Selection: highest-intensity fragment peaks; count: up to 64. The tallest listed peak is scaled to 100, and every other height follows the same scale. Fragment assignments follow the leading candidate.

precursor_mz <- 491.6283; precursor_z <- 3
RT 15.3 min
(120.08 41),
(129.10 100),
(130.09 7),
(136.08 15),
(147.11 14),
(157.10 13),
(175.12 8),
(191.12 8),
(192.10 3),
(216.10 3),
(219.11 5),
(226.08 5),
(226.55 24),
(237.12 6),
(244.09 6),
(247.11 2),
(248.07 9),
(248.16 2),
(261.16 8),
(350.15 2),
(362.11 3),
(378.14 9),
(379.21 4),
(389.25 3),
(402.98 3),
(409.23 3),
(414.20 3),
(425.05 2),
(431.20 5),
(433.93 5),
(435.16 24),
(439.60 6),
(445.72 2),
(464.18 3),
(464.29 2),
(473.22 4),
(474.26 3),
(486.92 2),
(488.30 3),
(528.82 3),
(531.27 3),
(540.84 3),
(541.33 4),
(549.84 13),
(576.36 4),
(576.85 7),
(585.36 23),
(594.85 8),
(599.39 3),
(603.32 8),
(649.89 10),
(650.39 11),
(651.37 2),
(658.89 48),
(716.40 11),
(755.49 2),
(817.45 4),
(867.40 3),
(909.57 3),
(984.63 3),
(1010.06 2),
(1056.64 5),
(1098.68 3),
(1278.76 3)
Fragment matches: 147.11 (y(1)), 261.16 (y(3)), 389.25 (y(4)), 599.39 (y(6)), 755.49 (y(7)), 984.63 (y(9)), 1098.68 (y(10)), 549.84 (y(10)++), 585.36 (y(11)++), 658.89 (y(12)++), 439.60 (y(12)+++), 157.10 (b(2)), 130.09 (y(1)-NH3), 540.84 (y(10)-H2O++), 541.33 (y(10)-NH3++), 576.36 (y(11)-H2O++), 576.85 (y(11)-NH3++), 649.89 (y(12)-H2O++), 129.10 (a(2)), 191.12 (int(FA-CO)), 216.10 (int(NT)), 219.11 (int(FA)), 120.08 (immonium F), 650.39 (y(12)-H2O++ M+1)
Best match: GVFANTKRPIKGGK
Est. probability: 99%
Modified residues: none | Formula: C66H113N21O17 | Theoretical neutral mass: 1471.8623 Da | Error: +0.5 ppm | Intensity explained: 61% | Backbone bonds with an ion: 9 of 13 | Protein: D-Lysine 5,6-aminomutase alpha subunit (Ferpe_0545, H9UAZ0) | Protein's organism: Fervidobacterium pennivorans | Residues whose order the peaks leave open: G1-V2, T6-K7, P9-I10

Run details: Taxonomy: Fervidobacterium pennivorans DSM 9078. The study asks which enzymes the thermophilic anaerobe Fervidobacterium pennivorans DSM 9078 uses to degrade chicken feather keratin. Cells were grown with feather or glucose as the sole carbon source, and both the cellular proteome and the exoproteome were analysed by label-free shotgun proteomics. Sample details: strain: DSM 9078; genome: CP003260. The protease used was trypsin. Mass spectrometer used: Orbitrap Exploris 480.